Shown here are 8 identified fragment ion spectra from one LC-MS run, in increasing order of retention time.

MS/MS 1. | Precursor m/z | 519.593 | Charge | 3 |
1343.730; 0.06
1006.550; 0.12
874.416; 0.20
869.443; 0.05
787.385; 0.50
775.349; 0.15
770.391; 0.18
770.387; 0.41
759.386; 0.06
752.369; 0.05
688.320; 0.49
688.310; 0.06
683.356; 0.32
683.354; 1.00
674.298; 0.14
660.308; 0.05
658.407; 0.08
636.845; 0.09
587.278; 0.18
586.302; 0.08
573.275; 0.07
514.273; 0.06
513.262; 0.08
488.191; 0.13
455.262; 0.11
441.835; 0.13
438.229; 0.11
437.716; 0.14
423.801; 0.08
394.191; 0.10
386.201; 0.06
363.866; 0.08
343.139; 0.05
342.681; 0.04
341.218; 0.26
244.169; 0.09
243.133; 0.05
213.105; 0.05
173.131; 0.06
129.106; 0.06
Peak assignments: 244.169 [y2 +PK]; 341.218 [y3 +P]; 455.262 [y4 +N]; 586.302 [y5 +M]; 683.354 [y6 +P]; 770.387 [y7 +S]; 869.443 [y8 +V]; 688.310 [b6]; 787.385 [b7 +V]; 394.191 [b7(2+)]; 874.416 [b8 +S]; 437.716 [b8(2+)]; 438.229 [y4-NH3]; 752.369 [y7-H2O]; 173.131 [a2]; 759.386 [a7]
Rank 1: TVKEDDVSPMNPPK
Estimated confidence: 0.99
Elemental formula: C66H109N17O24S; Share of listed intensity explained: 54%

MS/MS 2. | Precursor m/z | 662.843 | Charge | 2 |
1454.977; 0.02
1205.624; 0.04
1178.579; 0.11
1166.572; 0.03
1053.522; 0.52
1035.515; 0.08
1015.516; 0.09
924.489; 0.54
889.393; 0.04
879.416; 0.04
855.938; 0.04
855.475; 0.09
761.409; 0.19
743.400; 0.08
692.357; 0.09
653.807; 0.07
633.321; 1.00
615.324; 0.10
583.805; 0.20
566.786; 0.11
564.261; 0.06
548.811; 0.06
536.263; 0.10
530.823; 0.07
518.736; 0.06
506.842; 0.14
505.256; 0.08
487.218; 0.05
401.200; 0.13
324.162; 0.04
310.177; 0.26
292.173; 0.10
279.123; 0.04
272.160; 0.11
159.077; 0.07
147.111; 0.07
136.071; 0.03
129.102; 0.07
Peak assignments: 147.111 [y1 +K]; 310.177 [y2 +Y]; 536.263 [y4 +PE]; 633.321 [y5 +P]; 761.409 [y6 +K]; 924.489 [y7 +Y]; 1053.522 [y8 +E]; 583.805 [y9(2+) +I]; 159.077 [b2 +TG]; 272.160 [b3 +I]; 401.200 [b4 +E]; 564.261 [b5 +Y]; 692.357 [b6 +K]; 1015.516 [b9 +PPE]; 1178.579 [b10 +Y]; 129.102 [y1-H2O]; 615.324 [y5-H2O]; 743.400 [y6-H2O]; 1035.515 [y8-H2O]; 1205.624 [y10-H2O]; 487.218 [int. PPEY]
Rank 1: TGIEYKPPEYK
Estimated confidence: 0.99
Elemental formula: C62H93N13O19; Share of listed intensity explained: 79%

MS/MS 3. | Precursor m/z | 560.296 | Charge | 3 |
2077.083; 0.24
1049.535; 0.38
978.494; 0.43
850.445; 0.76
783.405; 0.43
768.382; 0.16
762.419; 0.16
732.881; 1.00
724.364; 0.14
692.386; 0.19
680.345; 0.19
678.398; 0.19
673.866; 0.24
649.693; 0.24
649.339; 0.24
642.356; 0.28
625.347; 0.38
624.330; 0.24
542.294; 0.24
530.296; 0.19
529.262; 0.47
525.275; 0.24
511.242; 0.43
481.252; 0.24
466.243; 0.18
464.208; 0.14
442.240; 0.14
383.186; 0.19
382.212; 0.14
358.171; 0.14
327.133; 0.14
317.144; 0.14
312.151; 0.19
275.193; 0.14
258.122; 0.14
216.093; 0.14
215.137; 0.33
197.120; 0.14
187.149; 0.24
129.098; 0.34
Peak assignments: 678.398 [y5]; 850.445 [y7 +GD]; 978.494 [y8 +Q]; 1049.535 [y9 +A]; 525.275 [y9(2+)]; 732.881 [y13(2+)]; 783.405 [y14(2+) +T]; 215.137 [b2 +IT]; 680.345 [y12-H2O(2+)]; 724.364 [y13-NH3(2+)]; 317.144 [int. TSQ]
Rank 1: ITSQTVAQGDEVKFR
Estimated confidence: 0.90
Elemental formula: C72H119N21O25; Share of listed intensity explained: 40%; Taxon: Dicentrarchus labrax

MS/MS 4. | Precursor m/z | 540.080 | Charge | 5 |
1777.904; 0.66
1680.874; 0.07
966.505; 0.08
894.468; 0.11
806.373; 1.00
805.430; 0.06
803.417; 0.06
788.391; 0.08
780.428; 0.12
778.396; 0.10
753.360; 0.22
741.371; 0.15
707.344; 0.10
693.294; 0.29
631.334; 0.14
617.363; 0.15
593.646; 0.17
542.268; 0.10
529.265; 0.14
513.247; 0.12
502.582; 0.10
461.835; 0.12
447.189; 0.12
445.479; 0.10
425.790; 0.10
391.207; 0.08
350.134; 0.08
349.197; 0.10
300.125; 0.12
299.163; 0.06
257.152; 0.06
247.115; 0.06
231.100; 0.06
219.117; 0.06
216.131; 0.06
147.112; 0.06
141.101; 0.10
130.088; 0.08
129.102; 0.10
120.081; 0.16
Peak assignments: 147.112 [y1 +K]; 805.430 [y13(2+)]; 1680.874 [y14 +A]; 247.115 [b2 +M[Oxidation]V]; 693.294 [b6]; 806.373 [b7 +L]; 1777.904 [b16]; 129.102 [y1-H2O]; 130.088 [y1-NH3]; 631.334 [y5-NH3]; 219.117 [a2]; 350.134 [int. SDF]; 447.189 [int. PSDF]; 120.081 [F immonium]
Rank 1: M[Oxidation]VPSDFLIPAQSQHPIRDNLHHK
Estimated confidence: 0.90
Elemental formula: C119H186N36O34S; Share of listed intensity explained: 51%

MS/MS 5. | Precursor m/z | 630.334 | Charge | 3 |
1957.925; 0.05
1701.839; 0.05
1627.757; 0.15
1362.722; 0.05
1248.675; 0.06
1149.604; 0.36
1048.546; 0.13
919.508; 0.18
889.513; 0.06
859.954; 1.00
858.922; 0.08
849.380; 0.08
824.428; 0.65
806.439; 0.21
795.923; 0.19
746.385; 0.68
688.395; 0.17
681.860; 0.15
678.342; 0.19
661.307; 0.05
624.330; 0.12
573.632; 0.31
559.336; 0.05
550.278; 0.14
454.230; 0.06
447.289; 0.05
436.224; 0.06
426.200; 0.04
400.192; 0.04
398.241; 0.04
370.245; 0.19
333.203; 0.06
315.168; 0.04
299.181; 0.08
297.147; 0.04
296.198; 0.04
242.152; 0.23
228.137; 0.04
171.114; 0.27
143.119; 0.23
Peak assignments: 436.224 [y3 +FNR]; 550.278 [y4 +N]; 678.342 [y5 +Q]; 806.439 [y6 +K]; 919.508 [y7 +L]; 1048.546 [y8 +E]; 1149.604 [y9 +T]; 1248.675 [y10 +V]; 1362.722 [y11 +N]; 681.860 [y11(2+)]; 746.385 [y12(2+) +E]; 795.923 [y13(2+) +V]; 824.428 [y14(2+) +G]; 859.954 [y15(2+) +A]; 573.632 [y15(3+)]; 171.114 [b2 +GL]; 242.152 [b3 +A]; 398.241 [b5 +GV]; 661.307 [y5-NH3]; 1701.839 [y15-NH3]; 143.119 [a2]; 370.245 [a5]; 624.330 [precursor-H2O(3+)]; 228.137 [int. AGV]; 315.168 [int. NVT]
Rank 1: GLAGVENVTELKQNFNR
Estimated confidence: 0.99
Elemental formula: C81H133N25O27; Share of listed intensity explained: 84%

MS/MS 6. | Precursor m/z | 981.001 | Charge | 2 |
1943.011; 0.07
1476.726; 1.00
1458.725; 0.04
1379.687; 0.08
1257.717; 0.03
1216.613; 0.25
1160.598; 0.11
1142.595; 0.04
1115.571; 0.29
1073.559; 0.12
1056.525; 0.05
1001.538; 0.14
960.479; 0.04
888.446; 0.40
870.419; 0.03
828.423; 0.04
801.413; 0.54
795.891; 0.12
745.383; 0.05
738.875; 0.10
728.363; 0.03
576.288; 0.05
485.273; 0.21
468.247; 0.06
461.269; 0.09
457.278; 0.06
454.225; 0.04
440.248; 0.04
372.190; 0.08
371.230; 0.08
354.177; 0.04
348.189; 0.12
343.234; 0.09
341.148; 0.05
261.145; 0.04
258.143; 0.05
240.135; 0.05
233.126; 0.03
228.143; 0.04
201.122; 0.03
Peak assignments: 348.189 [y3 +SNK]; 461.269 [y4 +I]; 576.288 [y5 +D]; 801.413 [y7 +PQ]; 888.446 [y8 +S]; 1001.538 [y9 +L]; 1115.571 [y10 +N]; 1216.613 [y11 +T]; 1379.687 [y12 +Y]; 1476.726 [y13 +P]; 738.875 [y13(2+)]; 795.891 [y14(2+) +N]; 201.122 [b2 +LS]; 258.143 [b3 +G]; 371.230 [b4 +I]; 485.273 [b5 +N]; 745.383 [b7 +PY]; 960.479 [b9 +TN]; 1073.559 [b10 +L]; 1160.598 [b11 +S]; 870.419 [y8-H2O]; 1458.725 [y13-H2O]; 240.135 [b3-H2O]; 468.247 [b5-NH3]; 728.363 [b7-NH3]; 828.423 [b8-H2O]; 1056.525 [b10-NH3]; 1142.595 [b11-H2O]; 343.234 [a4]; 457.278 [a5]; 341.148 [int. PQD]; 372.190 [int. SGIN]
Rank 1: LSGINPYTNLSPQDISNK
Estimated confidence: 0.99
Elemental formula: C85H137N23O30; Share of listed intensity explained: 93%

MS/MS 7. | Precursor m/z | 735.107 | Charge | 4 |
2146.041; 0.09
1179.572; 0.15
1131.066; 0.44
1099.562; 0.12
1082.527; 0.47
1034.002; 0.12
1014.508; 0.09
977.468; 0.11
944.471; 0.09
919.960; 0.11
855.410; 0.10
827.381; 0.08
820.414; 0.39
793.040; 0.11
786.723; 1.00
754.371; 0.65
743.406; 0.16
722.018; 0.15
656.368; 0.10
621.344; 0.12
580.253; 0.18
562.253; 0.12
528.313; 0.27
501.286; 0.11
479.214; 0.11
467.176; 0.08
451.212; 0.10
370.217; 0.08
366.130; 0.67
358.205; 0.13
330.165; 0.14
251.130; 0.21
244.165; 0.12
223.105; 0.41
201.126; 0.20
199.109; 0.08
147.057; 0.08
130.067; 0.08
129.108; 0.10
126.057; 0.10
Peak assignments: 855.410 [y13(2+)]; 919.960 [y14(2+) +E]; 977.468 [y15(2+) +D]; 1034.002 [y16(2+) +I]; 1082.527 [y17(2+) +P]; 722.018 [y17(3+)]; 1131.066 [y18(2+) +P]; 754.371 [y18(3+)]; 1179.572 [y19(2+) +P]; 786.723 [y19(3+)]; 820.414 [y20(3+) +T]; 366.130 [b3 +SYD]; 479.214 [b4 +I]; 580.253 [b5 +T]; 2146.041 [y17-H2O]; 562.253 [b5-H2O]; 223.105 [a2]; 199.109 [int. TP]; 330.165 [int. DIT]
Rank 1: SYDITPPPIDESHPYFLEIYNDRR
Estimated confidence: 0.90
Elemental formula: C134H193N33O42; Share of listed intensity explained: 68%; Taxon: Dicentrarchus labrax

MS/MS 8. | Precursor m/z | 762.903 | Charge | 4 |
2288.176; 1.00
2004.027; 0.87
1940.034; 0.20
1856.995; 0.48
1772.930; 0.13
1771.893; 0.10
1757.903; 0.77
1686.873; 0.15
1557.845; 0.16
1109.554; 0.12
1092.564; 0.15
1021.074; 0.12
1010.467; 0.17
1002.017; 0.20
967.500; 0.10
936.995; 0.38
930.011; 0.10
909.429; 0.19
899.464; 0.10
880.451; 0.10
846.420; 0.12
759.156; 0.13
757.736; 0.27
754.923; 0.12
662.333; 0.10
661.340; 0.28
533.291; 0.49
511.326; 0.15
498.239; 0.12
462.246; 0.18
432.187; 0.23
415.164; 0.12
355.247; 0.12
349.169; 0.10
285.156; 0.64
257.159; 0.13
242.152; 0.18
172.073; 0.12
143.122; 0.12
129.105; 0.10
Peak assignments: 349.169 [y2 +C[Propionamide]R]; 462.246 [y3 +L]; 533.291 [y4 +A]; 661.340 [y5 +Q]; 909.429 [y7 +M[Oxidation]T]; 1010.467 [y8 +T]; 1109.554 [y9 +V]; 662.333 [y11(2+) +TL]; 242.152 [b3 +AGL]; 511.326 [b6 +LGV]; 1940.034 [b18]
Rank 1: AGLLGVLEEMRDEKLATLVTM[Oxidation]TQALC[Propionamide]R
Estimated confidence: 0.90
Elemental formula: C129H226N36O42S3; Share of listed intensity explained: 23%

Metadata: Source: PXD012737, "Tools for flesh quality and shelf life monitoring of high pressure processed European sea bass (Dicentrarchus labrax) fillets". The sample originates from Dicentrarchus labrax. Myofibrillar (Tris/DTT/SDS) or sarcoplasmic (Tris) muscle extracts, acrylamide alkylation, short-GeLC in-gel trypsin digestion, C18 cleanup; nanoLC ChromXP C18 45 min gradient, TripleTOF 5600, IDA library of pooled mixture then SWATH per pool. Sample details: run type: pooled QC. Cleaved with trypsin. These spectra were measured on TripleTOF 5600.